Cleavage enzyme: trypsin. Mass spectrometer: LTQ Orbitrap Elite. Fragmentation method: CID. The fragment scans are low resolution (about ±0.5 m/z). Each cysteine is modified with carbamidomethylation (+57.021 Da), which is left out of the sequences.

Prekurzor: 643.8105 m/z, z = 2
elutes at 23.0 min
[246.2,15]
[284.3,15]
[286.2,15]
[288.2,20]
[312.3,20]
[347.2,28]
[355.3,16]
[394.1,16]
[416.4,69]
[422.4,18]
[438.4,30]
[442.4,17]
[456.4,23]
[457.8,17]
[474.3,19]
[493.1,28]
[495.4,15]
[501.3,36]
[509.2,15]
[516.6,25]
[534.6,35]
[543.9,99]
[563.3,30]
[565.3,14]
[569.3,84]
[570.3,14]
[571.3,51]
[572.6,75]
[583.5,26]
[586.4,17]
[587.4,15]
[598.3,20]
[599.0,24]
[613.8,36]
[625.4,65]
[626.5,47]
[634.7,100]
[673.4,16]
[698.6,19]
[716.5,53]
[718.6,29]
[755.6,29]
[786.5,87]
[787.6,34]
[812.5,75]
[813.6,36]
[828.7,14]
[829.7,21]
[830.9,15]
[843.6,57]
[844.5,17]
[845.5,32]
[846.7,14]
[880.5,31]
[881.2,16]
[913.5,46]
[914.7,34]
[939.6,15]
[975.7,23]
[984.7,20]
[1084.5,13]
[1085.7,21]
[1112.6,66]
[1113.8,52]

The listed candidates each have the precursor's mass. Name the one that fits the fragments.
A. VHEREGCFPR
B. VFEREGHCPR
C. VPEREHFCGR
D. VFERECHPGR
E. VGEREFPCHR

It's E: VGEREFPCHR. Count of matched b and y ions: 1 for A, 6 for B, 1 for C, 4 for D and 12 for E.

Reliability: high
Ions assigned:
286.2,b3
312.3,y2
442.4,b4
501.3,y7(2+)
569.3,y4
570.3,y4 isotope
571.3,b5
634.7,precursor-H2O(2+)
716.5,y5
718.6,b6
845.5,y6
846.7,y6 isotope
1112.6,b9
1113.8,b9 isotope